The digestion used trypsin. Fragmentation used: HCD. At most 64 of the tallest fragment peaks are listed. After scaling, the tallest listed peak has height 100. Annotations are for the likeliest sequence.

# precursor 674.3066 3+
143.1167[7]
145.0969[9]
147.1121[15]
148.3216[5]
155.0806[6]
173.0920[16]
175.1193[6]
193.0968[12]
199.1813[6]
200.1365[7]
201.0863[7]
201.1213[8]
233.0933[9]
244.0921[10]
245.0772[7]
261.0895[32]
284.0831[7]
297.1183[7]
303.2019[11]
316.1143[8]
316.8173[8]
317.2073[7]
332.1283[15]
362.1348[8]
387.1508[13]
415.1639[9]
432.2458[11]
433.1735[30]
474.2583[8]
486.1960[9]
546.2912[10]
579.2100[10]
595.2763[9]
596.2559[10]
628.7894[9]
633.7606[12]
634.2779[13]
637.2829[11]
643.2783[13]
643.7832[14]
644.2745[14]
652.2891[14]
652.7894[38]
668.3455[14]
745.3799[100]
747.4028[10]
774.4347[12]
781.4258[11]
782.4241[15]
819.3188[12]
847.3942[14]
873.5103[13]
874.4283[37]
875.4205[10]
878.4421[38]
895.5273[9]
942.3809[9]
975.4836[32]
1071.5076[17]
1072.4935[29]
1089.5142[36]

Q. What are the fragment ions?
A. 145.0969 is a2 | 147.1121 is y1 | 155.0806 is b2-H2O | 173.0920 is b2 | 201.0863 is internal EA | 233.0933 is internal TM | 244.0921 is internal NE | 245.0772 is internal DE | 261.0895 is internal ME | 303.2019 is y3 | 316.1143 is internal ADE | 332.1283 is internal MEA | 362.1348 is internal TME | 387.1508 is internal EAAD | 415.1639 is b4-H2O | 432.2458 is y4 | 433.1735 is b4 | 486.1960 is b5-H2O | 546.2912 is y5 | 745.3799 is y7 | 819.3188 is b8 | 874.4283 is y8 | 975.4836 is y9 | 1071.5076 is y10-H2O | 1072.4935 is y10-NH3 | 1089.5142 is y10

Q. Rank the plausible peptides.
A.
  ATMEAADEINTEAQNEGVK | 0.99

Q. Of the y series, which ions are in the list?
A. y1, y3, y4, y5, y7, y8, y9 and y10.

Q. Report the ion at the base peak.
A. The ion at m/z 745.3799 is y7, corresponding to the last 7 residues (AQNEGVK), charge 1+.

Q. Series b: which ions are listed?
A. b2, b4 and b8.